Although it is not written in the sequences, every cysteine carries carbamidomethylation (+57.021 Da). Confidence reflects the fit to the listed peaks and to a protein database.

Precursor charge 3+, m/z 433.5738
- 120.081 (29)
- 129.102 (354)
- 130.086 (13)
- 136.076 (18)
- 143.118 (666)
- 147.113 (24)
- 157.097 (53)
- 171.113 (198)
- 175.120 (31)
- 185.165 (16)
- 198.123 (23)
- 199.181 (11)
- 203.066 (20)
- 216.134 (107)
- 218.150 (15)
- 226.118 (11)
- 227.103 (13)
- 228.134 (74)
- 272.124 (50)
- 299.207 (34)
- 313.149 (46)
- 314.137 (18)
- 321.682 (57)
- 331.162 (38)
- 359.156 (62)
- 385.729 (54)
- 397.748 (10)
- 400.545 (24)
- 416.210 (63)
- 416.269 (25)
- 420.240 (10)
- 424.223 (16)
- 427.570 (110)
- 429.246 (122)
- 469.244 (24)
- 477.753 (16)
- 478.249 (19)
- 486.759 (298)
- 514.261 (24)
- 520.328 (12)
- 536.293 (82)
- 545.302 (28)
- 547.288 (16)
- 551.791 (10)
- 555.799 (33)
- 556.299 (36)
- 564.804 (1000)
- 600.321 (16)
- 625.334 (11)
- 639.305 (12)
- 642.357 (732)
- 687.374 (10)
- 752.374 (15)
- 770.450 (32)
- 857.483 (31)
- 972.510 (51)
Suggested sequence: GLGVDSKPELQR
Match probability: 99%
Modified residues: none
Molecular formula: C55H95N17O19
Precursor error: +0.4 ppm
Explained intensity: 91%
Backbone bonds with an ion: 8 of 11
Identified fragments:
- 120.081 (29) <unassigned>
- 129.102 (354) <internal-GV-CO>
- 130.086 (13) <unassigned>
- 136.076 (18) <unassigned>
- 143.118 (666) <a2+>
- 147.113 (24) <unassigned>
- 157.097 (53) <internal-GV>
- 171.113 (198) <b2+>
- 175.120 (31) <y1+>
- 185.165 (16) <unassigned>
- 198.123 (23) <internal-SK-H2O>
- 199.181 (11) <unassigned>
- 203.066 (20) <internal-DS>
- 216.134 (107) <internal-SK>
- 218.150 (15) <unassigned>
- 226.118 (11) <unassigned>
- 227.103 (13) <internal-PE>
- 228.134 (74) <b3+>
- 272.124 (50) <internal-GVD>
- 299.207 (34) <unassigned>
- 313.149 (46) <internal-DSK-H2O>
- 314.137 (18) <unassigned>
- 321.682 (57) <y5++>
- 331.162 (38) <internal-DSK>
- 359.156 (62) <internal-GVDS>
- 385.729 (54) <y6++>
- 397.748 (10) <unassigned>
- 400.545 (24) <unassigned>
- 416.210 (63) <unassigned>
- 416.269 (25) <unassigned>
- 420.240 (10) <y7-H2O++>
- 424.223 (16) <b5-H2O+>
- 427.570 (110) <parent-H2O+++>
- 429.246 (122) <y7++>
- 469.244 (24) <unassigned>
- 477.753 (16) <y8-H2O++>
- 478.249 (19) <y8-NH3++>
- 486.759 (298) <y8++>
- 514.261 (24) <unassigned>
- 520.328 (12) <unassigned>
- 536.293 (82) <y9++>
- 545.302 (28) <y4+>
- 547.288 (16) <unassigned>
- 551.791 (10) <unassigned>
- 555.799 (33) <y10-H2O++>
- 556.299 (36) <y10-H2O++ isotope>
- 564.804 (1000) <y10++>
- 600.321 (16) <unassigned>
- 625.334 (11) <y5-NH3+>
- 639.305 (12) <unassigned>
- 642.357 (732) <y5+>
- 687.374 (10) <unassigned>
- 752.374 (15) <unassigned>
- 770.450 (32) <y6+>
- 857.483 (31) <y7+>
- 972.510 (51) <y8+>

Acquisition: Recorded for this sample: run type: standard. The spectra were recorded with HCD fragmentation. Origin: chemical peptide synthesis.